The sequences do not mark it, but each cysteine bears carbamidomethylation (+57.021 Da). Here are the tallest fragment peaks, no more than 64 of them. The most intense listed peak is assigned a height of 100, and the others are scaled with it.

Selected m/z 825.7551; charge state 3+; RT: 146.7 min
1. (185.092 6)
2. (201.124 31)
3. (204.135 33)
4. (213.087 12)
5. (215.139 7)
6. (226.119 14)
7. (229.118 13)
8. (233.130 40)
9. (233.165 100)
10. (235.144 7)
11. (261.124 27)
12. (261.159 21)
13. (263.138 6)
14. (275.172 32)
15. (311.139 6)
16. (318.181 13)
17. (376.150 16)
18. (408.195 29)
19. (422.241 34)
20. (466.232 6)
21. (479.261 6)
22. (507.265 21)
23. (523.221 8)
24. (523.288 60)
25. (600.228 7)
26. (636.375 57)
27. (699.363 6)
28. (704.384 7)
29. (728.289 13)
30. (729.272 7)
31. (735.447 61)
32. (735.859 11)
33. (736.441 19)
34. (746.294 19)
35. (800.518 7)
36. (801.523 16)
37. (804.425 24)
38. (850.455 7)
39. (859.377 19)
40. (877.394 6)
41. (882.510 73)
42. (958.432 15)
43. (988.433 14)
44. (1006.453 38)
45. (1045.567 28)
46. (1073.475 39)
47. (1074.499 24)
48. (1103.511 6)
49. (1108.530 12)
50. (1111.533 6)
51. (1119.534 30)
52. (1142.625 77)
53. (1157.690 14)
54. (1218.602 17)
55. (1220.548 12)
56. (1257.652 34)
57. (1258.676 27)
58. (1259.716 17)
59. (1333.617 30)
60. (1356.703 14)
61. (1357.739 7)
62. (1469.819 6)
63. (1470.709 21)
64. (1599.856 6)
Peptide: LFGSDDNKELVDPYFVLTFAGK
Confidence: 0.99
PTMs: none
Elemental formula: C116H171N25O35
Theoretical neutral mass: 2474.2369 Da
Mass error: +2.6 ppm
Matched intensity: 65%
Bond coverage: 14 of 21
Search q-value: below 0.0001
Protein match: MYOF (MEDL_21890, A0A8S3RGF7)
Location: 398-419
Residues the ladder does not order: L1-F2, S4-E9, G21-K22
Fragment annotation:
204.135 → y2
275.172 → y3
422.241 → y4
523.288 → y5
636.375 → y6
735.447 → y7
882.510 → y8
1045.567 → y9
1142.625 → y10
1257.652 → y11
1469.819 → y13
261.159 → b2
318.181 → b3
1006.453 → b9
1119.534 → b10
1218.602 → b11
1333.617 → b12
988.433 → b9-H2O
233.165 → a2
185.092 → int(DP-CO)
213.087 → int(DP)
215.139 → int(LT)
233.130 → int(PY-CO)
261.124 → int(PY)
311.139 → int(YF)
376.150 → int(DPY)
408.195 → int(PYF)
523.221 → int(DPYF)

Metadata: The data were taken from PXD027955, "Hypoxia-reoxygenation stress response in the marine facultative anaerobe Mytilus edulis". The sample was prepared from Mytilus edulis. Recorded for this sample: material: digestive gland mitochondria; extract: phosphoprotein enrichment; treatment: normoxic control. The proteins had been digested by trypsin. The instrument was Q Exactive.